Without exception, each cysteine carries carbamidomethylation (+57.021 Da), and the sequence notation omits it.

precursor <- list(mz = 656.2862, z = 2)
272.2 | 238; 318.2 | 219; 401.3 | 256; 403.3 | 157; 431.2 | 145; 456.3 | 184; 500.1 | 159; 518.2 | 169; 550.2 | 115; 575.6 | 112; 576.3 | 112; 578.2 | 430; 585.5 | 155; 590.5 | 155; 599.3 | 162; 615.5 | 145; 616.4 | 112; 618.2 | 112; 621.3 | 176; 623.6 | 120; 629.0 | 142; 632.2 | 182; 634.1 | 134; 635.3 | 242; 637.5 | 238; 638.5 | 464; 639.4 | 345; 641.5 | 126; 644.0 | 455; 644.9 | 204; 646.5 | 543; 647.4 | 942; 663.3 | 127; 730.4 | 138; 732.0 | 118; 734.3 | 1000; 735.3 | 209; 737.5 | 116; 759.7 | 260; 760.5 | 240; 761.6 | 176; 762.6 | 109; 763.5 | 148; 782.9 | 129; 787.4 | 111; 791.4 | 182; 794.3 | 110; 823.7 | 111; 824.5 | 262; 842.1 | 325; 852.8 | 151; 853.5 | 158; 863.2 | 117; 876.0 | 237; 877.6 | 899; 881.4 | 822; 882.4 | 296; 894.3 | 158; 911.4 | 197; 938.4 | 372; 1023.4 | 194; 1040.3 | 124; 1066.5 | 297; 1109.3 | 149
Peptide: MADLFSENDNR, very high, 99%
Formula: C53H82N16O21S
Calculated mass: 1310.5561 Da
Matched intensity: 26%
Cleavages seen: 5 of 10
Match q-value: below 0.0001
Precursor neutral mass: 1310.558 Da
Fragment ions: 272.2 (y2-17), 318.2 (b3), 403.3 (a4), 431.2 (b4), 518.2 (y4), 578.2 (b5), 734.3 (y6), 735.3 (y6 isotope), 794.3 (b7), 881.4 (y7), 882.4 (y7 isotope), 1023.4 (b9)

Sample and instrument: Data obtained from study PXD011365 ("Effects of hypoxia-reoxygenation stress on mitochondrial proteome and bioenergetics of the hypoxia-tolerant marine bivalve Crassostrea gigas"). The biological material was derived from Magallana gigas. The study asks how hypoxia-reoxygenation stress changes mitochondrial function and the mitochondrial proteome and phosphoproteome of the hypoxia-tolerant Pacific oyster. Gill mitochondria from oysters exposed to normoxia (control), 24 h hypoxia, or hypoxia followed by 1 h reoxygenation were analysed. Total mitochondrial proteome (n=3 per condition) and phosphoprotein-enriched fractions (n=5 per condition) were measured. Conditions of this sample: material: gill mitochondria; extract: phosphoprotein-enriched mitochondrial proteins. For digestion, trypsin was used. Low-resolution MS/MS; allow 0.5 m/z on fragment masses.